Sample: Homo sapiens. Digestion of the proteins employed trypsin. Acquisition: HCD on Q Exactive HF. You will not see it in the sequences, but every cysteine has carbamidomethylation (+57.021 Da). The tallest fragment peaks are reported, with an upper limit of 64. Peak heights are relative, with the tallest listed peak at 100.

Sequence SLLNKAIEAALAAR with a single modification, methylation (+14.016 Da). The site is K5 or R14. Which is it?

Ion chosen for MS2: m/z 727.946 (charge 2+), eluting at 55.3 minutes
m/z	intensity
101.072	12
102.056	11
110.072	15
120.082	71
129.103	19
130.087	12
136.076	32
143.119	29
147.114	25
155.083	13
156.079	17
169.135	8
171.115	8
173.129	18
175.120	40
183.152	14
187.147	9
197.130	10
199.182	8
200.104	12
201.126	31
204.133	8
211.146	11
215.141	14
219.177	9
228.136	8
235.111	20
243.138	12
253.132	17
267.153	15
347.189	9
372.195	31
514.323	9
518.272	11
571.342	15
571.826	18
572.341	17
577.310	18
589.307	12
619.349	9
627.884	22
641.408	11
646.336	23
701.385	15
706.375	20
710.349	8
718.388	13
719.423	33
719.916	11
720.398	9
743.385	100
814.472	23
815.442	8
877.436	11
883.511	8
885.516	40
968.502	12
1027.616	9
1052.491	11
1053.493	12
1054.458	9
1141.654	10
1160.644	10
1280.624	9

The peptide is SLLNK[Methyl]AIEAALAAR, with the modification on K5. The site that agrees with y1+ at 175.120, y8+ at 814.472 and y9+ at 885.516 is K5 and not R14.

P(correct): 0.90
Assignments: {"102.056": "immonium E", "173.129": "a2+", "175.120": "y1+", "201.126": "b2+", "514.323": "y10++", "571.342": "y11++", "572.341": "y6+", "627.884": "y12++", "641.408": "b6+", "701.385": "y7+", "719.423": "precursor-NH3++", "814.472": "y8+", "883.511": "b8+", "885.516": "y9+", "1027.616": "y10+", "1141.654": "y11+"}